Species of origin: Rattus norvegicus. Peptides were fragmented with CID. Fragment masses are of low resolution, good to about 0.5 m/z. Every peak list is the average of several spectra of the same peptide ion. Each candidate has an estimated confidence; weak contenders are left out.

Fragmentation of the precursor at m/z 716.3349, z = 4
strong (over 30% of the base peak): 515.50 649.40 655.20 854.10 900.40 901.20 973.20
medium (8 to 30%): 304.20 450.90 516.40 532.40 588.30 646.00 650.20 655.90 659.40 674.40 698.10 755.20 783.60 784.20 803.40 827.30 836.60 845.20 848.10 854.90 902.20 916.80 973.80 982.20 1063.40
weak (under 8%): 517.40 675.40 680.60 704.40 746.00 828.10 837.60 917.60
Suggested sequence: SVGRDDREDITYTYKYPEGSPEER
P(correct): 90%
Mods: none; Elemental formula: C122H184N34O46; Calculated mass: 2861.3104 Da; Share of listed intensity explained: 56%; Cleavages seen: 9 of 23; From protein: Protein-glutamine gamma-glutamyltransferase 2 (Tgm2, Q9WVJ6)
Ion assignments:
ion	m/z
y2	304.20
y6	674.40
y7	803.40
y8	900.40
y8^2	450.90
y9	1063.40
y9^2	532.40
y19^3	783.60
b5	515.50
b12^2	704.40
b13^2	755.20
b14^2	836.60
b16^2	982.20
b16^3	655.20
b22^3	854.10
b13-H2O^2	746.00
b16-H2O^2	973.20
y6+i	675.40